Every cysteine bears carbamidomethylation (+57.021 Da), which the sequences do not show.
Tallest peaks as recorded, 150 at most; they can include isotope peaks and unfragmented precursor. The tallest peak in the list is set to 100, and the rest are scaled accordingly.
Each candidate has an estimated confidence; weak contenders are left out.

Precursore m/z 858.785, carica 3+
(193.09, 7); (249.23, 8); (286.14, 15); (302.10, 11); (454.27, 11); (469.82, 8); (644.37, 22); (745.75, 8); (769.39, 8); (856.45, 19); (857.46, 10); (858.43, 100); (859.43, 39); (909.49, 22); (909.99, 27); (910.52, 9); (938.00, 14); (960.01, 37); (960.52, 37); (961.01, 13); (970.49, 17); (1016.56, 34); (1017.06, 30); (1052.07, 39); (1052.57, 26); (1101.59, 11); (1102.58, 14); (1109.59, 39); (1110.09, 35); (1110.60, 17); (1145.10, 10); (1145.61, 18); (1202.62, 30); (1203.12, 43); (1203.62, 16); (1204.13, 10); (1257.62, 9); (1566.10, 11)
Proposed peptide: AVDADAITPILFLLENPDLEVQR + a sodium ion in place of a proton (+21.982 Da) (site open)
Probability correct: 0.40
Lower-ranked matches: n/a
Observed mass: 2573.333 Da
Interpreted peaks: 286.14 (b3); 302.10 (int. DAD); 644.37 (y5); 856.45 (y7); 857.46 (y7 13C); 909.49 (y15++); 909.99 (y15++ 13C); 960.01 (y16++); 960.52 (y16++ 13C); 961.01 (y16++ 13C2); 970.49 (y8); 1016.56 (y17++); 1017.06 (y17++ 13C); 1052.07 (y18++); 1052.57 (y18++ 13C); 1109.59 (y19++); 1110.09 (y19++ 13C); 1110.60 (y19++ 13C2); 1145.10 (y20++); 1145.61 (y20++ 13C); 1202.62 (y21++); 1203.12 (y21++ 13C); 1203.62 (y21++ 13C2); 1204.13 (y21++ 13C3)

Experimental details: Sample: Thermochaetoides thermophila. Purified complex I reduced with TCEP, alkylated with IAA, digested on S-Trap, C18 desalted; nanoLC on 50 cm C18 column, 45 min gradient, Orbitrap Fusion Lumos data-dependent HCD. Conditions of this sample: material: purified mitochondrial complex I. Digestion was done with trypsin. Data were collected with HCD fragmentation on Orbitrap Fusion Lumos.